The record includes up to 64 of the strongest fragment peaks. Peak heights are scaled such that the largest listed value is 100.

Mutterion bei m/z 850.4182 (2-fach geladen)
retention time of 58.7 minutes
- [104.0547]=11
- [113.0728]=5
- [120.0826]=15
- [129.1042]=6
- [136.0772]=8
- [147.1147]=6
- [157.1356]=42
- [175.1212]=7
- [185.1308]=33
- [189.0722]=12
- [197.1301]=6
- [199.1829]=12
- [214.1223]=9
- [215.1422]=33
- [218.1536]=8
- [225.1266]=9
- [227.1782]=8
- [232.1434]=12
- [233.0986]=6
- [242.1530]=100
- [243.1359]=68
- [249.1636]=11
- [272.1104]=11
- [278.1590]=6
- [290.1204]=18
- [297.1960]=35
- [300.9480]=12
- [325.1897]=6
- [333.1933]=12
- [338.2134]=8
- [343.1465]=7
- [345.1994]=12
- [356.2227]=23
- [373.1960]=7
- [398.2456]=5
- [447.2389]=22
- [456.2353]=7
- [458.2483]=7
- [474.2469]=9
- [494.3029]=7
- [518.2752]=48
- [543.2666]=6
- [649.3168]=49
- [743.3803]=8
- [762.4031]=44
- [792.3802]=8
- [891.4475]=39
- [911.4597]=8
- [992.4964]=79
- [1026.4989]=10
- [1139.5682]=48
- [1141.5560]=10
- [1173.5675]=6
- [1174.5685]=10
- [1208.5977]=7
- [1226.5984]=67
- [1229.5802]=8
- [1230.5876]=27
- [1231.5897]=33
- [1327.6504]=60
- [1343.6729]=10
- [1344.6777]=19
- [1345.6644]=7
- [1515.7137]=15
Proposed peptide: ALGMTSFTELMANTGR - high
Modifications: none; Formula: C71H118N20O24S2; Calculated mass: 1698.8069 Da; Source protein: GntR family transcriptional regulator (C122C_1406, A0A9Q3XSM2); Observed mass: 1698.822 Da; Residues the ladder does not order: A1-L2
Ion assignments: 104.0547 is immonium M | 120.0826 is immonium F | 157.1356 is a2 | 175.1212 is y1 | 185.1308 is b2 | 189.0722 is internal GM | 215.1422 is internal EL-CO | 225.1266 is internal EL-H2O | 232.1434 is y2 | 233.0986 is internal MT | 242.1530 is b3 | 243.1359 is internal EL | 272.1104 is internal GMT-H2O | 290.1204 is internal GMT | 333.1933 is y3 | 345.1994 is a4 | 373.1960 is b4 | 447.2389 is y4 | 456.2353 is b5-H2O | 474.2469 is b5 | 518.2752 is y5 | 543.2666 is b6-H2O | 649.3168 is y6 | 762.4031 is y7 | 891.4475 is y8 | 992.4964 is y9 | 1139.5682 is y10 | 1208.5977 is y11-H2O | 1226.5984 is y11 | 1327.6504 is y12 | 1515.7137 is y14

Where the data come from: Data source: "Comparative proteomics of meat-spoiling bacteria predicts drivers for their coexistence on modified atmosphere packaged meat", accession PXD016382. Peptides were produced with trypsin as the protease. Measured on Q Exactive HF-X (HCD).